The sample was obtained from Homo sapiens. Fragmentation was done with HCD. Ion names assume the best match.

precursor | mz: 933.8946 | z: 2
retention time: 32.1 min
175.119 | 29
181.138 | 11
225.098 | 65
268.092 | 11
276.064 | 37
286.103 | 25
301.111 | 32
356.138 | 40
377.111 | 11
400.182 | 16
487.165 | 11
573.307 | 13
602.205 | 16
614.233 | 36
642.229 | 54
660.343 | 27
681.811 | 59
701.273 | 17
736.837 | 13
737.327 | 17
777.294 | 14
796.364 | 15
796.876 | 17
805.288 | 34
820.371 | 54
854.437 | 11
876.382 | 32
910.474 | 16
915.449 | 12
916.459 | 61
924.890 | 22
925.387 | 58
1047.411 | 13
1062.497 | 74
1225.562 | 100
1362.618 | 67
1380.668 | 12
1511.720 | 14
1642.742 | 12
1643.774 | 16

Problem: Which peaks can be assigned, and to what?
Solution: 175.119 y(1) +R; 573.307 y(5); 660.343 y(6) +S; 820.371 y(7) +C[Carbamidomethyl]; 1062.497 y(9) +EL; 1225.562 y(10) +Y; 1362.618 y(11) +H; 681.811 y(11)++; 796.364 y(13)++ +TQ; 876.382 y(14)++ +C[Carbamidomethyl]; 276.064 b(2) +DC[Carbamidomethyl]; 377.111 b(3) +T; 642.229 b(5) +QH; 805.288 b(6) +Y; 1047.411 b(8) +EL; 915.449 y(8)-H2O; 736.837 y(12)-H2O++; 737.327 y(12)-NH3++; 487.165 b(4)-H2O; 614.233 a(5); 777.294 a(6); 924.890 p-H2O++; 925.387 p-NH3++

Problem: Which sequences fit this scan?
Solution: DC[Carbamidomethyl]TQHYELC[Carbamidomethyl]SGNQVR
ID confidence: very high

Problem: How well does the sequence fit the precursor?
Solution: That is an error of -2.1 ppm, since the calculated m/z is 933.8965.

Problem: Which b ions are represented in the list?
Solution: b2, b3, b5, b6 and b8.